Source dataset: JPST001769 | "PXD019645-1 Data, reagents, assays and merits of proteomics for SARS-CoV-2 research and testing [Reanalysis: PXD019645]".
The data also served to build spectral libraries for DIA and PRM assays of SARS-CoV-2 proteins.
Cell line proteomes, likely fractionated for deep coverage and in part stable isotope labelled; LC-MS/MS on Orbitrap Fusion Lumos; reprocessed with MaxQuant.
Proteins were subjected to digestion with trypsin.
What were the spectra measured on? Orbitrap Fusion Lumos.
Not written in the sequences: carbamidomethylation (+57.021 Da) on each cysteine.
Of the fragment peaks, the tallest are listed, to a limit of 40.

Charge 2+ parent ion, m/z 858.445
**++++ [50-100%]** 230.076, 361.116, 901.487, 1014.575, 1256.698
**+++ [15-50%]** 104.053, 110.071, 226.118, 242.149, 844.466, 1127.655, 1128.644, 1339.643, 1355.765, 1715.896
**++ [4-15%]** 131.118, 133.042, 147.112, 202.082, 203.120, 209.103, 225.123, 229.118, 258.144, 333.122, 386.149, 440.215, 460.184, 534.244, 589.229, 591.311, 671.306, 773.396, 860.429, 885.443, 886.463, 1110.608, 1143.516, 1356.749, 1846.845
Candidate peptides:
- NDMVELLGPRPFAEK 99%
Chemical formula: C76H122N20O23S
Intensity explained: 64%
Bonds covered: 9 of 14
Measured neutral mass: 1714.875 Da
Order not shown by the fragments: N1-D2, P9-R10, P11-E14
Assigned peaks:
  901.49 y8
  1256.70 y11
  361.12 b3
  1014.58 y9
  230.08 b2
  1127.66 y10
  844.47 y7
  1355.77 y12
  104.05 imm. M
  460.18 b4
  589.23 b5
  591.31 y5
  202.08 a2
  147.11 y1
  333.12 a3
  229.12 VE internal
  258.14 y2-H2O